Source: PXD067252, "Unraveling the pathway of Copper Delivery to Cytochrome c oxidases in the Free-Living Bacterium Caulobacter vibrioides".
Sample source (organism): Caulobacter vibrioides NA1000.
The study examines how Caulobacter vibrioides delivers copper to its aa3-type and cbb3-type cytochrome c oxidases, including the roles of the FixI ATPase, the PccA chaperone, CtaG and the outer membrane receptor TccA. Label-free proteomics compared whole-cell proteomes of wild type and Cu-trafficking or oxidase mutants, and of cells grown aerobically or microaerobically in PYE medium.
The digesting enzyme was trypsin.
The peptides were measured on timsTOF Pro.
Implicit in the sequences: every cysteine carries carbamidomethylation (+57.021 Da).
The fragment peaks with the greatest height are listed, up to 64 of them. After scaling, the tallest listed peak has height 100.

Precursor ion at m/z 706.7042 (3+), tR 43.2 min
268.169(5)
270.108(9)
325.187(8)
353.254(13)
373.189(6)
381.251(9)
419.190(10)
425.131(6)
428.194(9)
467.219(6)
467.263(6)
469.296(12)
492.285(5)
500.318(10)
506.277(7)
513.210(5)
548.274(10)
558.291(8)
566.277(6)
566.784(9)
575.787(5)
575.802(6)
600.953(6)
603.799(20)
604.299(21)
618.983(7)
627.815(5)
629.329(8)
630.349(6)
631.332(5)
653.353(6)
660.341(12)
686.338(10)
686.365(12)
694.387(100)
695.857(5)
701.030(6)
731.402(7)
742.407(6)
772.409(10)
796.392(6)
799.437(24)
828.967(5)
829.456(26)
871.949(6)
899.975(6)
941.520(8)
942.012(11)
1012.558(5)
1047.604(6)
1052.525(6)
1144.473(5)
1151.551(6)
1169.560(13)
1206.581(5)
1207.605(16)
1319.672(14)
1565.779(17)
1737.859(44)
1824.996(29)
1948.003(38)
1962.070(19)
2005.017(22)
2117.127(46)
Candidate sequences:
1. LGPIFEAAIGPDGWPEHLAK (0.90)
Calculated mass: 2117.0946 Da
Error: -1.8 ppm
Share of listed intensity explained: 49%
Bond coverage: 9 of 19
Source protein: Truncated hemoglobin (CCNA_03152, A0A0H3CE28)
Observed mass: 2117.091 Da
Residues the ladder does not order: F5-A7, G10-P11, D12-W14, P15-K20
Assignments:
694.387 y6
1052.525 y9
1206.581 y11
603.799 y11²⁺
1319.672 y12
660.341 y12²⁺
695.857 y13²⁺
1737.859 y16
1948.003 y18
2005.017 y19
268.169 b3
381.251 b4
799.437 b8
566.277 y10-H2O²⁺
566.784 y10-NH3²⁺
353.254 a4
701.030 parent-NH3³⁺
270.108 int(GPD)
419.190 int(FEAA)
558.291 int(PIFEA)
629.329 int(PIFEAA)
604.299 y11²⁺ 13C